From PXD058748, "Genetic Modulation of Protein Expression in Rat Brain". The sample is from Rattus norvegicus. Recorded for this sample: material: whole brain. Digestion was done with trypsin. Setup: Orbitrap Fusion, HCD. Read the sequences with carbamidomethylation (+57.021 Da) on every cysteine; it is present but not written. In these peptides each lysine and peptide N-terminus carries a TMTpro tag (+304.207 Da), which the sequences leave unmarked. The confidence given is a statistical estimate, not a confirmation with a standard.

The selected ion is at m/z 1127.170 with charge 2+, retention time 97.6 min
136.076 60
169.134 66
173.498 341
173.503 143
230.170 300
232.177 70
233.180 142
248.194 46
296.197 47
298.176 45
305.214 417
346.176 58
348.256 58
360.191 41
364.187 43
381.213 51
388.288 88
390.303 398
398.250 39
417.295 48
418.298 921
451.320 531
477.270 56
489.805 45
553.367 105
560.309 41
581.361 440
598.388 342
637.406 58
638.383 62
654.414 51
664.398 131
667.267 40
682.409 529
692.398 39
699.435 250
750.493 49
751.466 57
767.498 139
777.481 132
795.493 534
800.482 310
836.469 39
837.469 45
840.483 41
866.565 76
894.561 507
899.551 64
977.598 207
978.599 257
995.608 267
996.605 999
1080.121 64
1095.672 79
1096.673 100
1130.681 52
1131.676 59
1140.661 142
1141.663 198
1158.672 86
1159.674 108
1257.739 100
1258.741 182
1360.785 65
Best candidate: LYTLVTYVPVTTFK
Match confidence: 99%
Molecular formula: C97[13C]14H175N17[15N]4O27; Share of listed intensity explained: 82%; Cleavages seen: 13 of 13; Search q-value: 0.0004
Marked peaks:
- 136.076: imm(Y)
- 296.197: internal VPV
- 298.176: internal PVT
- 305.214: intact tag
- 346.176: internal VTY-H2O
- 360.191: internal YVP
- 364.187: internal VTY
- 390.303: a1
- 418.298: b1
- 451.320: y1
- 477.270: internal YTLV
- 553.367: a2
- 581.361: b2
- 598.388: y2
- 654.414: a3
- 664.398: b3-H2O
- 682.409: b3
- 699.435: y3
- 767.498: a4
- 777.481: b4-H2O
- 795.493: b4
- 800.482: y4
- 866.565: a5
- 894.561: b5
- 899.551: y5
- 977.598: b6-H2O
- 978.599: y6-H2O
- 995.608: b6
- 996.605: y6
- 1095.672: y7
- 1096.673: y7 M+1
- 1130.681: a7
- 1131.676: a7 M+1
- 1140.661: b7-H2O
- 1141.663: b7-H2O M+1
- 1158.672: b7
- 1159.674: b7 M+1
- 1257.739: b8
- 1258.741: y8